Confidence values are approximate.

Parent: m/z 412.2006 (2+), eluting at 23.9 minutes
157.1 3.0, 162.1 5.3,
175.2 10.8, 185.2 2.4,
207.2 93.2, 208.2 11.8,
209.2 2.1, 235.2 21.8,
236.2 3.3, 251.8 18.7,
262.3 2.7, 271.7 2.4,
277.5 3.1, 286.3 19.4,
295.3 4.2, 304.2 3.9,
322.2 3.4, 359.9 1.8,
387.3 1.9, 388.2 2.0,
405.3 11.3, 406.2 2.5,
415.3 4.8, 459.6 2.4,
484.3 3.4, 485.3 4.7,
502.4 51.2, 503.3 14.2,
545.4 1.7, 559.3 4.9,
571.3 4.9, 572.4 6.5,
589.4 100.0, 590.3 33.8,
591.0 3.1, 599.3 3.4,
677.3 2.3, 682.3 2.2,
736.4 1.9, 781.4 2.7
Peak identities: y1 175.2 | y3 405.3 | y4 502.4 | y4 2+ 251.8 | y5 589.4 | y5 2+ 295.3 | y6 736.4 | b2 235.2 | b3 322.2 | y1-H2O 157.1 | y3-H2O 387.3 | y3-NH3 388.2 | y4-H2O 484.3 | y4-NH3 485.3 | y5-H2O 571.3 | y5-NH3 572.4 | a2 207.2 | y5-H2O 2+ or y2-H2O 286.3 | y3 13C 406.2 | y4 13C 503.3 | y5 13C 590.3
Suggested sequence: SFSPTER, probability 99%
PTMs: none | Formula: C35H54N10O13 | Monoisotopic mass: 822.3872 Da | Error: -0.6 ppm | Share of listed intensity explained: 86% | Backbone bonds with an ion: 5 of 6 | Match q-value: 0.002 | Stretches of unproven order: T5-E6

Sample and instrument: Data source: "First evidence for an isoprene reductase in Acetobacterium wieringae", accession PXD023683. Cleavage enzyme: trypsin. Fragment spectra were generated by HCD and measured on Orbitrap Fusion Lumos. Fragment m/z values are accurate only to about 0.5.